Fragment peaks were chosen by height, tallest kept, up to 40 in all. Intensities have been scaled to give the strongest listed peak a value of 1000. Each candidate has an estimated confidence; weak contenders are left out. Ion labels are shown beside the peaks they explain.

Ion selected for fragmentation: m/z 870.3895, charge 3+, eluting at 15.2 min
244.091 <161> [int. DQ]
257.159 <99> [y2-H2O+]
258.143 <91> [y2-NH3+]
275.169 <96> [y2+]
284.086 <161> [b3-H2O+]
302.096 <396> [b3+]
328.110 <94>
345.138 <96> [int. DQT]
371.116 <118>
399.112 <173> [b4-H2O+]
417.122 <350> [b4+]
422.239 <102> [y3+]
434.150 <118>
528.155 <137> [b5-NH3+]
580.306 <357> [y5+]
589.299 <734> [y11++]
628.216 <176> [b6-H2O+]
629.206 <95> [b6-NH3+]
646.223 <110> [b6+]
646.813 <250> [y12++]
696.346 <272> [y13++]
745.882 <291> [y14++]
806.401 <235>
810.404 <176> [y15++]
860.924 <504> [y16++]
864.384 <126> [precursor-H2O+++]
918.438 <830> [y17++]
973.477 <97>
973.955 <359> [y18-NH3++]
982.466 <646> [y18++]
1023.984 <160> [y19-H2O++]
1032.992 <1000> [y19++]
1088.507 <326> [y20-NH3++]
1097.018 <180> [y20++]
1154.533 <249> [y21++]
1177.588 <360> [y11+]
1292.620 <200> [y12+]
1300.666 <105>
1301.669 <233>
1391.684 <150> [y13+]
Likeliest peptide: DGEDQTQDTEVVDTRPAGDGTFQK [99%]
Modifications: none
Formula: C106H165N31O46
Calculated monoisotopic mass: 2608.1525 Da
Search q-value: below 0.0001

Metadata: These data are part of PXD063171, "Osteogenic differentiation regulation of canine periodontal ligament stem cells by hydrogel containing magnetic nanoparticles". Source organism: Canis lupus lupus. The sample: material: periodontal ligament stem cells. Digestion: trypsin. These spectra were measured on Q Exactive.